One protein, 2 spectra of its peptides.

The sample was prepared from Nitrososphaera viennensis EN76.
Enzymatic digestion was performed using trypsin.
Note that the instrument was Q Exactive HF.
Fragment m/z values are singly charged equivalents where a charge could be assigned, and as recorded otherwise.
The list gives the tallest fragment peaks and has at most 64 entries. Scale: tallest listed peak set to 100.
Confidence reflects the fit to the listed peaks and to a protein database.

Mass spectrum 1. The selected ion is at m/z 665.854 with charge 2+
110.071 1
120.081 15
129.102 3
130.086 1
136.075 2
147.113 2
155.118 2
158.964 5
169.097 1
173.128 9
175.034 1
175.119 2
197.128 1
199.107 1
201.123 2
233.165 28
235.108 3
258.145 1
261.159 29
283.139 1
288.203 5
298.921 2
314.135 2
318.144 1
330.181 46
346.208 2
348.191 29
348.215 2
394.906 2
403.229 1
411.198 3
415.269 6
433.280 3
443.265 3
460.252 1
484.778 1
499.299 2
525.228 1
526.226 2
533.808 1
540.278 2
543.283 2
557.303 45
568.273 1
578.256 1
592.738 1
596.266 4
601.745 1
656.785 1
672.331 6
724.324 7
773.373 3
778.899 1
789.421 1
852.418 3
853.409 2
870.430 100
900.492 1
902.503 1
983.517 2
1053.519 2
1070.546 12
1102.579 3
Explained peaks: 147.113 (y1); 346.208 (y3); 460.252 (y4); 557.303 (y5); 672.331 (y6); 773.373 (y7); 870.430 (y8); 983.517 (y9); 1070.546 (y10); 261.159 (b2); 348.191 (b3); 129.102 (y1-H2O); 130.086 (y1-NH3); 258.145 (y2-NH3); 540.278 (y5-NH3); 852.418 (y8-H2O); 853.409 (y8-NH3); 1053.519 (y10-NH3); 330.181 (b3-H2O); 443.265 (b4-H2O); 233.165 (a2); 173.128 (internal SI-CO); 199.107 (internal PT); 201.123 (internal SI); 235.108 (internal FS); 283.139 (internal PNA); 314.135 (internal PTD); 411.198 (internal PNAQ); 525.228 (internal PTDPN); 596.266 (internal PTDPNA); 120.081 (imm. F)
Likeliest peptide: LFSIPTDPNAQK (0.99)

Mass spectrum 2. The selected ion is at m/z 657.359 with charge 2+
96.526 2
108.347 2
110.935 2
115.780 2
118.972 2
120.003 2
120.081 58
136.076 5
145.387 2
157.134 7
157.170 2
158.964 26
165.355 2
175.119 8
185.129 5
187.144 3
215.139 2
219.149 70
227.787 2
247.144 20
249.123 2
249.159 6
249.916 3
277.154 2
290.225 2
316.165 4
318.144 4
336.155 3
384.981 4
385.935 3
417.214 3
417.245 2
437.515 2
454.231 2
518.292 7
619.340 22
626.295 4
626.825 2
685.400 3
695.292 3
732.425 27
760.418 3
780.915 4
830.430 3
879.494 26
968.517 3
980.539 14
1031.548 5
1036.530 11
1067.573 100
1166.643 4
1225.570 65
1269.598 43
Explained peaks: 175.119 (y1); 417.245 (y3); 518.292 (y4); 619.340 (y5); 732.425 (y6); 879.494 (y7); 980.539 (y8); 1067.573 (y9); 1166.643 (y10); 247.144 (b2); 316.165 (b3-H2O); 417.214 (b4-H2O); 219.149 (a2); 187.144 (internal LT-CO); 215.139 (internal LT); 249.123 (internal TF); 318.144 (internal STF-H2O); 336.155 (internal STF); 120.081 (imm. F)
Likeliest peptide: FVSTFLTTLER (0.99)

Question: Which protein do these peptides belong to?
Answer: Putative SAM-dependent methyltransferase (NVIE_019750, A0A060HRS8).

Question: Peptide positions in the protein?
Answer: LFSIPTDPNAQK (230-241), FVSTFLTTLER (469-479).

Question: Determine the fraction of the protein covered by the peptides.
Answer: Sequence coverage is 3% (23 of 833 residues).